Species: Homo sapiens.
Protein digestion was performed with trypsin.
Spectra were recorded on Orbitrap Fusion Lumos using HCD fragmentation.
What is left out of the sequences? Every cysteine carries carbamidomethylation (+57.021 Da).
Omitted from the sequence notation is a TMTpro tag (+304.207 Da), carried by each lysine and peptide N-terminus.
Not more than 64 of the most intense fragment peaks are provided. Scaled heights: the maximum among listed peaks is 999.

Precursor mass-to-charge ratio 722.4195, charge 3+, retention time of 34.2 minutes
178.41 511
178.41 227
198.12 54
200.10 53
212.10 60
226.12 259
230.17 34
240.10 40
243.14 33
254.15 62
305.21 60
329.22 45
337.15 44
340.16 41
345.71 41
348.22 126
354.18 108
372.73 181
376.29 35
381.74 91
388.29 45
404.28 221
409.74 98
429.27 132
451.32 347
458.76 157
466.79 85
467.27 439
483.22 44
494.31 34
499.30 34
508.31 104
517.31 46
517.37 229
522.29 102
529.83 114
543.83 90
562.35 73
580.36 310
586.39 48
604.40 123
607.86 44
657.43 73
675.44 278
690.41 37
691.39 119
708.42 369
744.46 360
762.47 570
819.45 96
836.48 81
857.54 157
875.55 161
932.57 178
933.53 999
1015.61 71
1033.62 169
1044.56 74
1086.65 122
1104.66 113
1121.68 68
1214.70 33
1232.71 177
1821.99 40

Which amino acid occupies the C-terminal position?
That is lysine (K).

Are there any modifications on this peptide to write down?
Nope.

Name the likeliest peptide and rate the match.
VISASLGTAQPQQEK (prob. 0.99)

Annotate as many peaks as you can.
{"198.12": "int QP-CO", "200.10": "int AQ", "226.12": "int QP", "305.21": "tag ion", "345.71": "y3-H2O++", "354.18": "int QPQ", "376.29": "a1", "404.28": "b1", "409.74": "y4-H2O++", "451.32": "y1", "458.76": "y5-NH3++", "467.27": "y5++", "483.22": "int PQQE", "517.37": "b2", "522.29": "y6-H2O++", "562.35": "y2-H2O", "580.36": "y2", "586.39": "b3-H2O", "604.40": "b3", "657.43": "b4-H2O", "675.44": "b4", "690.41": "y3-H2O", "691.39": "y3-NH3", "708.42": "y3", "744.46": "b5-H2O", "762.47": "b5", "819.45": "y4-NH3", "836.48": "y4", "857.54": "b6-H2O", "875.55": "b6", "932.57": "b7", "933.53": "y5", "1015.61": "b8-H2O", "1033.62": "b8", "1044.56": "y6-NH3", "1086.65": "b9-H2O", "1104.66": "b9", "1214.70": "b10-H2O", "1232.71": "b10"}

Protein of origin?
BRD4-interacting chromatin-remodeling complex-associated protein-like (BICRAL, Q6AI39), residues 656 to 670.

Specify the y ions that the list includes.
y1, y2, y3, y4 and y5.

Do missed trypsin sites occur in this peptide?
There are none.

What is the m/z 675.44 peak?
The identity of the m/z 675.44 peak is b4: the first 4 residues (VISA), charge 1+.